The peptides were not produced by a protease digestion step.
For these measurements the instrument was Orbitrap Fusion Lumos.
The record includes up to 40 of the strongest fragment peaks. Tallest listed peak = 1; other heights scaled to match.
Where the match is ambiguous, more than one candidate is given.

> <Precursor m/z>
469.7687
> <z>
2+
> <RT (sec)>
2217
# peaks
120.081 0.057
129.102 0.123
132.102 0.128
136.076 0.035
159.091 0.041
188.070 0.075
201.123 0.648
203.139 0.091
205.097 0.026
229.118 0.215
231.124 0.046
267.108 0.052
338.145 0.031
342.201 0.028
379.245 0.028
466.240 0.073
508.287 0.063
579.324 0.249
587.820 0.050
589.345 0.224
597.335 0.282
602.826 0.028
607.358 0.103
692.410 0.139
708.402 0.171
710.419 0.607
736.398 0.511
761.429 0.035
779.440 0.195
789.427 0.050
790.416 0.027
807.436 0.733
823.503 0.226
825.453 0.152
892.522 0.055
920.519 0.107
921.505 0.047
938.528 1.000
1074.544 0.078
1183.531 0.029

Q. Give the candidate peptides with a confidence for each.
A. DLLKHEAL
Assignment confidence: almost certain

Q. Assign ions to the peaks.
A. y1 132.102, y2 203.139, y5 597.335, y6 710.419, y7 823.503, b2 229.118, b3 342.201, b5 607.358, b6 736.398, b7 807.436, y5-H2O 579.324, y6-H2O 692.410, b5-H2O 589.345, b7-H2O 789.427, b7-NH3 790.416, a2 201.123, a6 708.402, a7 779.440, prec 938.528, int HE 267.108, int HEA 338.145, int LKH 379.245, int KHEA 466.240, int LKHE 508.287

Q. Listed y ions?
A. y1, y2, y5, y6 and y7.

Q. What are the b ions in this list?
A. b2, b3, b5, b6 and b7.

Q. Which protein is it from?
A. Mitogen-activated protein kinase kinase kinase 8 (MAP3K8, P41279), residues 381 to 388.